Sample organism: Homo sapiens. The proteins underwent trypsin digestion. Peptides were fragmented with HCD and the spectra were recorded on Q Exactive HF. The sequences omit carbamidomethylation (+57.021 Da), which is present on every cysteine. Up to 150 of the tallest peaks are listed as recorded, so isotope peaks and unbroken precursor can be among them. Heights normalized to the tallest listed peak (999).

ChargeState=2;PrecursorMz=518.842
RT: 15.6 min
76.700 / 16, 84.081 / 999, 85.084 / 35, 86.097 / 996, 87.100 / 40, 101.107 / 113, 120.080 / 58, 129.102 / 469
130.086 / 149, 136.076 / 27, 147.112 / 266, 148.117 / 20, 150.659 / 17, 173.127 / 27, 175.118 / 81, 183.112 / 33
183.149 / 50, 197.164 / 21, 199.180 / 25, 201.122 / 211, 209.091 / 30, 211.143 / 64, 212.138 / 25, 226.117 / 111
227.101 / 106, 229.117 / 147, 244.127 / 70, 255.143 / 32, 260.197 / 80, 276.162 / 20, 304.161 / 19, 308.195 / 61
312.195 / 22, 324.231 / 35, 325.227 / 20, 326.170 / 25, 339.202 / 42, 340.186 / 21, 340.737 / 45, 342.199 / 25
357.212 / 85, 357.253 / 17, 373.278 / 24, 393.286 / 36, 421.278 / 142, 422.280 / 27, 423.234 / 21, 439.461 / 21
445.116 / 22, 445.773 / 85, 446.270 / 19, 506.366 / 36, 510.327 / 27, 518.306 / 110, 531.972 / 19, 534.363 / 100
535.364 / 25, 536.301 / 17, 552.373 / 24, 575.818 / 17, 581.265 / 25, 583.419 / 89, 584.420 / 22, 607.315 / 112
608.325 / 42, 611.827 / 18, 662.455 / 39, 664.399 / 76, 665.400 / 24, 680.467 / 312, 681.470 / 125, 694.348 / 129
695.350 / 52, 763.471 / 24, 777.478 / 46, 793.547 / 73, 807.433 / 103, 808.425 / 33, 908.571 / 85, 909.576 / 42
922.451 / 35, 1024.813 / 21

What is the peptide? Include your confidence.
KDLPPLLLK [confident]

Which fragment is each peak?
* 84.081 = imm(K-NH3)
* 85.084 = imm(K-NH3) iso1
* 86.097 = imm(L/I)
* 87.100 = imm(L/I) iso1
* 101.107 = a1
* 129.102 = y1-H2O
* 130.086 = y1-NH3
* 147.112 = y1
* 148.117 = y1 iso1
* 183.149 = int(LP-CO)
* 211.143 = int(LP)
* 226.117 = b2-H2O
* 227.101 = b2-NH3
* 244.127 = b2
* 260.197 = y2
* 276.162 = b5++
* 308.195 = int(LPP)
* 326.170 = int(DLP)
* 339.202 = b3-H2O
* 340.186 = b3-NH3
* 340.737 = y6++
* 357.212 = b3
* 373.278 = y3
* 421.278 = int(LPPL)
* 422.280 = int(LPPL) iso1
* 510.327 = p-NH3++
* 534.363 = int(PPLLL)
* 535.364 = int(PPLLL) iso1
* 583.419 = y5
* 584.420 = y5 iso1
* 664.399 = b6
* 665.400 = b6 iso1
* 680.467 = y6
* 681.470 = y6 iso1
* 777.478 = b7
* 793.547 = y7
* 908.571 = y8
* 909.576 = y8 iso1
Looks chimeric with: IDISPSTFR, charge 2, m/z 518.28; its peaks: y1 175.118, b2 229.117, b3 342.199, y3 423.234, y5 607.315, y6 694.348, y7 807.433, y8 922.451